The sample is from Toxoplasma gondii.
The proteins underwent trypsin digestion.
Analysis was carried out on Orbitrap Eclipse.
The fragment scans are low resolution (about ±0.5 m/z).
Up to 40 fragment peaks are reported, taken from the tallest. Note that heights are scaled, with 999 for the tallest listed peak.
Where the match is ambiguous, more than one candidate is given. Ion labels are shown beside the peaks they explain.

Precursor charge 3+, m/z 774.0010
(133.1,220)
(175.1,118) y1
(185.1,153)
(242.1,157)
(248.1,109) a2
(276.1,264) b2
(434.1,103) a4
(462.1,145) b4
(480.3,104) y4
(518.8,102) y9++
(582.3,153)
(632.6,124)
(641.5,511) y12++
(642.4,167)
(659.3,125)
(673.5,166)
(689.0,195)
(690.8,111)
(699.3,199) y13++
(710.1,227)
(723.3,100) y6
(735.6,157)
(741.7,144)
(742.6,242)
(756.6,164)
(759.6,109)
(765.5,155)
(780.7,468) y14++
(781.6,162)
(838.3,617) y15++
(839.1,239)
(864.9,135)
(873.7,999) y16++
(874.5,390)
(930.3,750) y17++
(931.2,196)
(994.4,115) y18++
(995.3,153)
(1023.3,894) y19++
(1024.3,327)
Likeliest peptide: DC[+57.0215]GELADYDSASPSESRHPAR
Posterior probability: 99%
Formula: C93H142N30O38S
Monoisotopic mass: 2318.9822 Da
Precursor error: -0.4 ppm
Cleavages seen: 12 of 20
Measured neutral mass: 2318.981 Da
Stretches of unproven order: D1-C2, S10-S12, P13-E15, S16-R17, H18-A20